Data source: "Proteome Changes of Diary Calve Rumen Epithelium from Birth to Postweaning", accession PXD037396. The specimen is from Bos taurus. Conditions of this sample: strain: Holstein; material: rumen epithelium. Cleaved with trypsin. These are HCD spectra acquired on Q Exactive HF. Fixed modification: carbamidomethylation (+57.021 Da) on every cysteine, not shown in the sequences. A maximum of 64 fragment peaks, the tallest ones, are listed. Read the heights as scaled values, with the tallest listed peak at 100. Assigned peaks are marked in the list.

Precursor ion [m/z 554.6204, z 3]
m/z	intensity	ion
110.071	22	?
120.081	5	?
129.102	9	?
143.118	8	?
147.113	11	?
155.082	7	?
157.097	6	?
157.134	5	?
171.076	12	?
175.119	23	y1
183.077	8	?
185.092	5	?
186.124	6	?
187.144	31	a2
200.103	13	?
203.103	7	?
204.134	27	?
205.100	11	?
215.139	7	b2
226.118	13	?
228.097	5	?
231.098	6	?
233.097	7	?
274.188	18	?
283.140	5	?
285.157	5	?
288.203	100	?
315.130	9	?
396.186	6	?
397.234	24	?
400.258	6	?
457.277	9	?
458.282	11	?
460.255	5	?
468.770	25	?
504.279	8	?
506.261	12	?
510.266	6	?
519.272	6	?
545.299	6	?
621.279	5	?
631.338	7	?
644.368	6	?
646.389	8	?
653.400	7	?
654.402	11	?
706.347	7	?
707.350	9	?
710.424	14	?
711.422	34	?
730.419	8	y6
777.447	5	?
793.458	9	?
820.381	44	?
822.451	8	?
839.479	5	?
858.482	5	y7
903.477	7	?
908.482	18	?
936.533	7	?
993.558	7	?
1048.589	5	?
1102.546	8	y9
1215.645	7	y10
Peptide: TITMLDEQGEQLKR
Estimated confidence: 90%
PTMs: none
Monoisotopic mass: 1660.8454 Da
Precursor mass error: -3.6 ppm
Intensity explained: 12%
Backbone bonds with an ion: 6 of 13
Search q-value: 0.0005
Protein: Synaptosomal-associated protein (SNAP23, A0ABZ3NNG4)
Residues: 41-54
Precursor neutral mass: 1660.839 Da
Order taken from the database: T1-I2, T3-M4, D6-E7, G9-K13